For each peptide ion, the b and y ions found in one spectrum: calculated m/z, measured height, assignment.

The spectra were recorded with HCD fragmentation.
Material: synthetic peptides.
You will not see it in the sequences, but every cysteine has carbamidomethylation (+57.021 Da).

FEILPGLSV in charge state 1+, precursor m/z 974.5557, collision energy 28
• 205.1183 | 0.02 y2
• 277.1183 | 0.25 b2
• 318.2024 | 0.02 y3
• 375.2238 | 0.01 y4
• 390.2024 | 0.26 b3
• 472.2766 | 1.00 y5
• 503.2864 | 0.05 b4
• 585.3607 | 0.12 y6
• 600.3392 | 0.01 b5
• 657.3607 | 0.08 b6
• 770.4447 | 0.05 b7
• 857.4767 | 0.03 b8

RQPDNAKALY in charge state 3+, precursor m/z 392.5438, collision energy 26
• 182.0812 | 0.98 y1
• 191.6135 | 0.01 b3++
• 249.1270 | 0.04 b4++
• 285.1670 | 1.00 b2
• 295.1652 | 0.07 y2
• 341.6670 | 0.04 b6++
• 397.7058 | 0.04 y7++
• 405.7145 | 0.06 b7++
• 441.2330 | 0.48 b8++
• 446.2322 | 0.04 y8++
• 494.2973 | 0.27 y4
• 497.2467 | 0.40 b4
• 497.7751 | 0.45 b9++
• 565.3344 | 0.20 y5
• 611.2896 | 0.23 b5
• 679.3774 | 0.17 y6
• 682.3267 | 0.33 b6
• 794.4043 | 0.03 y7
• 810.4217 | 0.11 b7
• 881.4588 | 0.02 b8

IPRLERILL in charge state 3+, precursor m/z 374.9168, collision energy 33
• 132.1019 | 0.04 y1
• 245.1860 | 0.03 y2
• 383.2401 | 0.06 b6++
• 439.7822 | 0.04 b7++
• 456.8031 | 0.04 y7++
• 505.3295 | 1.00 y8++
• 514.3712 | 0.02 y4
• 643.4138 | 0.03 y5
• 756.4978 | 0.08 y6

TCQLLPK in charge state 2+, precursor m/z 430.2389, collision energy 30
• 147.1128 | 0.45 y1
• 244.1656 | 1.00 y2
• 262.0856 | 0.23 b2
• 357.2496 | 0.11 y3
• 379.7151 | 0.20 y6++
• 390.1442 | 0.15 b3
• 470.3337 | 0.09 y4
• 503.2282 | 0.18 b4
• 598.3923 | 0.40 y5
• 758.4229 | 0.21 y6